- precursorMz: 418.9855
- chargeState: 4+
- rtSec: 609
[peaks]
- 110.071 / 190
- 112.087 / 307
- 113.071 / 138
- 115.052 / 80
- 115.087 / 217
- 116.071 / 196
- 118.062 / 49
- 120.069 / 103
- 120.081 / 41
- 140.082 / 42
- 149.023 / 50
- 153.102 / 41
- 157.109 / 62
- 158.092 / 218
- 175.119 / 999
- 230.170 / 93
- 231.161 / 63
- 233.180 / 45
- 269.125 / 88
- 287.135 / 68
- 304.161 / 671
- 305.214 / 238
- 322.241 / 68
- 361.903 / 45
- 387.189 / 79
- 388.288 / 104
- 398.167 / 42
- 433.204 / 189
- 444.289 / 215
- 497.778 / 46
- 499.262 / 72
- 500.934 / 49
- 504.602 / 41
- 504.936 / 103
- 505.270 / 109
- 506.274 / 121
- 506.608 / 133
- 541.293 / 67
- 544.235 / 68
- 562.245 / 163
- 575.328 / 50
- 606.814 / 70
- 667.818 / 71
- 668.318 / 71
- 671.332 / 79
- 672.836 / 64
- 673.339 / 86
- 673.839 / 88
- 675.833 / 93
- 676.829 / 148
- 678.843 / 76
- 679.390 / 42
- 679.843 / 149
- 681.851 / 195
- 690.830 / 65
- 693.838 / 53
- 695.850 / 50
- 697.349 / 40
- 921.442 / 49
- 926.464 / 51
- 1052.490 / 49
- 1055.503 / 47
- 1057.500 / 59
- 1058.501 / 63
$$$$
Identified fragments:
  112.087 immonium R-17
  157.109 y1-18
  158.092 y1-17
  175.119 y1
  231.161 b1^2
  287.135 y2-17
  304.161 y2
  305.214 cleaved tag
  433.204 y3
  497.778 y5^2
  541.293 y6^2
  544.235 y4-18
  562.245 y4
  575.328 b2-17
  606.814 y7^2
  679.390 b3
Best match: [+304.2071]-RMSK[+304.2071]EEER
Posterior probability: 0.99
Error: -5.6 ppm | Cleavages seen: 7 of 7 | Organism: Homo sapiens | Measured neutral mass: 1671.913 Da | Order not shown by the fragments: none

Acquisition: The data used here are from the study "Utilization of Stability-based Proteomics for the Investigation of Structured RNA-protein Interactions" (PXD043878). The sample material stems from Homo sapiens. Experimental condition: strain: LNCaP; material: nuclear lysate. Proteins were cut into peptides with trypsin. Fragmentation by HCD; spectra measured on Orbitrap Exploris 480.